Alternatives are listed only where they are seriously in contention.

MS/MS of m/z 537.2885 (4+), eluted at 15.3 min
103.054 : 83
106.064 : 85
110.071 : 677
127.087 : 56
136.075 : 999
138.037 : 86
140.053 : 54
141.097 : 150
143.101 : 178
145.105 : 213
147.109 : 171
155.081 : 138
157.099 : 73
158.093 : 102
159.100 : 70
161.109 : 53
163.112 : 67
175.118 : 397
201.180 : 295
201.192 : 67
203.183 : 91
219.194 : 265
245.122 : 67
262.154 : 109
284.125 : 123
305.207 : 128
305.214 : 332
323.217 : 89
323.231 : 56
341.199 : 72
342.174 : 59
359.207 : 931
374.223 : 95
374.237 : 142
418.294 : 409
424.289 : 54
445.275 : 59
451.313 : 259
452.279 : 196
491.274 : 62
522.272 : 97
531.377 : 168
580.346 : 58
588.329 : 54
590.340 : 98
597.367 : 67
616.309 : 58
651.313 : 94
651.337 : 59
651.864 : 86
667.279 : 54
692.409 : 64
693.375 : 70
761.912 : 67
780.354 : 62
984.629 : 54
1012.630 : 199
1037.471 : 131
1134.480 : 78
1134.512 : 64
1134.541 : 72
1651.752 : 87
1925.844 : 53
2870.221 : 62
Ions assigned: 175.118 -> y1; 522.272 -> y4; 651.313 -> y5; 780.354 -> y6; 1037.471 -> y9; 1134.512 -> y10; 452.279 -> b1; 580.346 -> b2; 1012.630 -> b3; 158.093 -> y1-NH3; 424.289 -> a1; 984.629 -> a3; 305.214 -> cleaved tag
Candidate sequences:
1. [iTRAQ8plex]-FQK[iTRAQ8plex]PGEAEEEFAR 99%
Molecular formula: C82[13C]14H148N24[15N]2O29; Monoisotopic mass: 2145.1316 Da; Error: -3.1 ppm; Intensity explained: 19%; Cleavages seen: 8 of 12; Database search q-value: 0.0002; Stretches of unproven order: G5-A7, E10-A12

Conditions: The sample is from Arachis hypogaea. Sample details: run type: fraction series; material: shell; extract: high-pH reversed-phase peptide fraction; itraq channels: mixed treatment conditions. Proteolytic enzyme: trypsin. Note that the instrument was TripleTOF 5600.